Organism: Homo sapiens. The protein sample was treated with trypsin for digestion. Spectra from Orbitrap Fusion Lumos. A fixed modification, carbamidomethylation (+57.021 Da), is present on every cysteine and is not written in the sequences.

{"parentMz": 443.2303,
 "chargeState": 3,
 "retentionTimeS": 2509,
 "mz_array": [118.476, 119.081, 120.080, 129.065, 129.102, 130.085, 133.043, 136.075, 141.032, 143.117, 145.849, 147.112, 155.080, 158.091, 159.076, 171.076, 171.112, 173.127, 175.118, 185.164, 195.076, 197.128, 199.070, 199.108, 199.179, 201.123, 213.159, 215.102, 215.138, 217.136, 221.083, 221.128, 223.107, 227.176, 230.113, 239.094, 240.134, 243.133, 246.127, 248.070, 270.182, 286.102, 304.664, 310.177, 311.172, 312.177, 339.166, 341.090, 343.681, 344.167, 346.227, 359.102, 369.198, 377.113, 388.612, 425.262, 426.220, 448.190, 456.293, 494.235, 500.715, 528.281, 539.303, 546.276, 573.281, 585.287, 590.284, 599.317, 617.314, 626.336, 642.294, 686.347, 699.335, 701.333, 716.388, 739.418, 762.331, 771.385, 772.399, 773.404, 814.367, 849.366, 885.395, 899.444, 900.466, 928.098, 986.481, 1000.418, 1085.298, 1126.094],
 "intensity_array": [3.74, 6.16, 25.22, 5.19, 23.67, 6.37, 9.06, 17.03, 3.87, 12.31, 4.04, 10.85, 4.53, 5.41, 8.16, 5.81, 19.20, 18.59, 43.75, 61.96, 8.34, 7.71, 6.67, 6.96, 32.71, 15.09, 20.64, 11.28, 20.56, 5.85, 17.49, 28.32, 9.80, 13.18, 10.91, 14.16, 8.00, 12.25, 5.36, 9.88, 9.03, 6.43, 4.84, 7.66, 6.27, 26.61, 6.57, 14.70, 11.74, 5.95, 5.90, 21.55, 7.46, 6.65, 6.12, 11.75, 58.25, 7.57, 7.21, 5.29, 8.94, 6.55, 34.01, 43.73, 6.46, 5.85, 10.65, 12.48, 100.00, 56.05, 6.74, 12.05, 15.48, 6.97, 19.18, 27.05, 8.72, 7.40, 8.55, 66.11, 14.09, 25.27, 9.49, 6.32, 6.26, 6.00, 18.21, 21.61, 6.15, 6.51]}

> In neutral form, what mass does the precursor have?
By the relation M = (m/z − 1.00728) × 3, M is 1326.669 Da.

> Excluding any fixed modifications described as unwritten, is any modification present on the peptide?
No modification to report.

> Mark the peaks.
133.043 → imm C(cam)
158.091 → y1-NH3+
175.118 → y1+
185.164 → a2+
213.159 → b2+
304.664 → y6-H2O++
312.177 → y2+
359.102 → int. ESC-H2O
369.198 → y3+
377.113 → int. ESC
426.220 → y4+
539.303 → y5+
626.336 → y6+
739.418 → y7+
899.444 → y8+
986.481 → y9+

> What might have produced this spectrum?
1. VLESCLSLGGHR, almost certain, 99%

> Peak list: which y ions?
y1, y2, y3, y4, y5, y6, y7, y8 and y9.

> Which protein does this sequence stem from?
WD repeat-containing protein 91 (WDR91, A4D1P6), residues 700 to 711.

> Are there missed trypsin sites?
The peptide contains none.